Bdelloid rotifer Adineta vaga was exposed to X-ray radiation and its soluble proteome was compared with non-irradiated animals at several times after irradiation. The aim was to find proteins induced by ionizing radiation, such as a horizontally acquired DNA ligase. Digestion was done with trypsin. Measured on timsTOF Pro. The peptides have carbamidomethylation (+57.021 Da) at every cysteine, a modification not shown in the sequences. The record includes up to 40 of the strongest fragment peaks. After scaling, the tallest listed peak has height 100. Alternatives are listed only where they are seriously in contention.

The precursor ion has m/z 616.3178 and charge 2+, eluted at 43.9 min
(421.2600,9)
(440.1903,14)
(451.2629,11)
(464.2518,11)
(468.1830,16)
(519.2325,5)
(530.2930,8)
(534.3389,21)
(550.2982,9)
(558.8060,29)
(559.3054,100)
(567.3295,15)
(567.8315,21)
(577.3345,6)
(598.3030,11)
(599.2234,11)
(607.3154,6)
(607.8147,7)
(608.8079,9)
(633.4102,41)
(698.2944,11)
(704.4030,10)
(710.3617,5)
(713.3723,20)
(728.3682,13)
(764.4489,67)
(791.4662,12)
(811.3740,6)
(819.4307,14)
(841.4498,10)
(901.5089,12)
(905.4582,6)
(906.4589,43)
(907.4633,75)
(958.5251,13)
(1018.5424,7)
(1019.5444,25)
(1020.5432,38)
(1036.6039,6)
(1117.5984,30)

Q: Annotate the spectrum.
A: y3 +FVR (421.2600); y4 +L (534.3389); y5 +V (633.4102); y6 +M (764.4489); y7 +H (901.5089); y7^2+ (451.2629); y8 +G (958.5251); y9^2+ +T (530.2930); y10^2+ +G (558.8060); b5 (468.1830); b6 +M (599.2234); b7 +V (698.2944); b8 +L (811.3740); y10-NH3^2+ (550.2982); a5 (440.1903); precursor-H2O^2+ (607.3154); precursor-NH3^2+ (607.8147)

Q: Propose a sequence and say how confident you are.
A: DGTGHMVLFVR
ID confidence: very strong
Other candidates: none

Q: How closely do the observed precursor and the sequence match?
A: The m/z calculates to 616.3162, so the error is +2.5 ppm.